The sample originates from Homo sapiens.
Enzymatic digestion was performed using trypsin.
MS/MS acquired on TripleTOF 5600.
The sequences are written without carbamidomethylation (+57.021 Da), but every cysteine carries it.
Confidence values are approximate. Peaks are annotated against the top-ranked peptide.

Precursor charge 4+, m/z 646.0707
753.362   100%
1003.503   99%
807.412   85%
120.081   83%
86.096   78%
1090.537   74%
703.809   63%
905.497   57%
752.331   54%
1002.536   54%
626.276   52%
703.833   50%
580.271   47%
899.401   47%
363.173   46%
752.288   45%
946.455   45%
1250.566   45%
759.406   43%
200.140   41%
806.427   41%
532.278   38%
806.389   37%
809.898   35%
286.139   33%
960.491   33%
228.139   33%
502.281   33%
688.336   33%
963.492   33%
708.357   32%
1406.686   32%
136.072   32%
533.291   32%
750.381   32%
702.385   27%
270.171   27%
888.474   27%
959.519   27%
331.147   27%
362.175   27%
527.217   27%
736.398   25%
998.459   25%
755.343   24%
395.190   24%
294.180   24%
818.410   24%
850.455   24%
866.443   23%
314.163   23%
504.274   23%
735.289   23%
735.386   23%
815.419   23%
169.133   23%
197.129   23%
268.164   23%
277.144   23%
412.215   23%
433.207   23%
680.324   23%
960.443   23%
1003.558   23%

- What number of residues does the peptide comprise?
  Length: 22 residues.

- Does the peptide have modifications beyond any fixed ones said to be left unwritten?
  The answer is no.

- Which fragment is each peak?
  294.180 -> y2 +FK, 759.406 -> y6, 888.474 -> y7 +E, 1003.503 -> y8 +D, 1090.537 -> y9 +S, 1250.566 -> y10 +C, 703.833 -> y12^2 +GV, 753.362 -> y13^2 +V, 809.898 -> y14^2 +I, 866.443 -> y15^2 +L, 228.139 -> b2 +NL, 963.492 -> b8, 946.455 -> b8-NH3, 200.140 -> a2, 86.096 -> imm L/I, 120.081 -> imm F

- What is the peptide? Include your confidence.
  - NLFPNTYLIVGVCSDELTHNFK 0.99

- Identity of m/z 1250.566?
  The ion y10 gives the peak at m/z 1250.566; it corresponds to the last 10 residues (CSDELTHNFK), charge 1+.